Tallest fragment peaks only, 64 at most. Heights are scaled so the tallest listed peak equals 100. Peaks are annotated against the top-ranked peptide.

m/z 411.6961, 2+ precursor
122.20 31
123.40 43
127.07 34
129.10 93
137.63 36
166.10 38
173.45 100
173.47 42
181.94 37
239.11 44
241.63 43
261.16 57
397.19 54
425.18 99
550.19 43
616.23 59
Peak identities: 261.16 y_2 | 239.11 b_2 | 425.18 b_4 | 129.10 y_1-H2O | 397.19 a_4
Top candidate: HTDAHNK
Posterior probability: 90%
Modified residues: none
Share of listed intensity explained: 41%
Cleavages seen: 3 of 6
Protein: Uncharacterized protein NKAPD1 (NKAPD1, Q6ZUT1)
Location: 17-23
Precursor neutral mass: 821.378 Da
Residues whose order the peaks leave open: H1-T2, D3-A4, N6-K7

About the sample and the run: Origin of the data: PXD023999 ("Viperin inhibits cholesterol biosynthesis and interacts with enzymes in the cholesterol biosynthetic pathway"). The sample originates from Homo sapiens. Experimental condition: strain: HEK293T; material: cells; genotype: 3x-FLAG empty vector; treatment: anti-FLAG pull-down; extract: anti-FLAG immunoprecipitation. Protease for the digest: trypsin. Instrument = Orbitrap Fusion; fragmentation = HCD.